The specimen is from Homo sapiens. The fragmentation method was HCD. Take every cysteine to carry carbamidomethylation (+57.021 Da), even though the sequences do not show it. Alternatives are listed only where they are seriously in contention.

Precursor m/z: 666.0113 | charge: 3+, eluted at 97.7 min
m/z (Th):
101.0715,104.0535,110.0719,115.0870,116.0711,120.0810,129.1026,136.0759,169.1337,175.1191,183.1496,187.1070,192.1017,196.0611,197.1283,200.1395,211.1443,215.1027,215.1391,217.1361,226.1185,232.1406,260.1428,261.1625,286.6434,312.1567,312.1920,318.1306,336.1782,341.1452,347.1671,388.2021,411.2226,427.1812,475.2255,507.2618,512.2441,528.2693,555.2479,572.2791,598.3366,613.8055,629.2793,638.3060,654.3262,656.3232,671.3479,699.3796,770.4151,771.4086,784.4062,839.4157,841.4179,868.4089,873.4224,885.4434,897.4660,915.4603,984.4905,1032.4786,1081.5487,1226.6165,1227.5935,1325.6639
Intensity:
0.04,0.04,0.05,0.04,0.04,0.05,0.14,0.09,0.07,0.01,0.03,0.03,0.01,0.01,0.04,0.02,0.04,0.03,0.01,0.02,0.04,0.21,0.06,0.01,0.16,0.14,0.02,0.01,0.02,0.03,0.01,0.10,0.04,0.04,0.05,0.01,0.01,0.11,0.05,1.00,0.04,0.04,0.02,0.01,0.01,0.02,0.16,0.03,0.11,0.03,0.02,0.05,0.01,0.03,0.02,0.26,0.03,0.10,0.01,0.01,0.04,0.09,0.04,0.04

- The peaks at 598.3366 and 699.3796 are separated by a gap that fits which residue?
  Gap of 101.0430 observed, consistent with residue mass 101.0477 for threonine (T).

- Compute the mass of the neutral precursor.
  The neutral mass is 1995.012 Da, from (m/z − 1.00728) × 3.

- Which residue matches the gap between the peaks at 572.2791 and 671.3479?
  The match is valine (V): gap 99.0688, residue mass 99.0684.

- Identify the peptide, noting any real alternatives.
  MKQPLTTDPVDVVPQDGR - 0.99

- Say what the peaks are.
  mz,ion
101.07,imm Q
104.05,imm M
169.13,int(PV-CO)
175.12,y1
183.15,int(PL-CO)
187.11,int(VD-CO)
197.13,int(PV)
211.14,int(PL)
215.10,int(VD)
215.14,int(LT)
226.12,int(QP)
232.14,y2
260.14,b2
286.64,y5 2+
312.16,int(DPV)
312.19,int(PLT)
318.13,int(TTD)
336.18,y6 2+
341.15,int(PQD)
347.17,y3
388.20,b3
411.22,int(PVDV)
427.18,int(DPVD)
475.23,y4
528.27,int(PLTTD)
555.25,y5-NH3
572.28,y5
598.34,b5
613.81,b11 2+
654.33,y6-NH3
671.35,y6
699.38,b6
770.42,y7
868.41,y8-NH3
885.44,y8
915.46,b8
1226.62,b11

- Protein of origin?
  MYND-type zinc finger-containing chromatin reader ZMYND8 (ZMYND8, Q9ULU4), residues 69 to 86.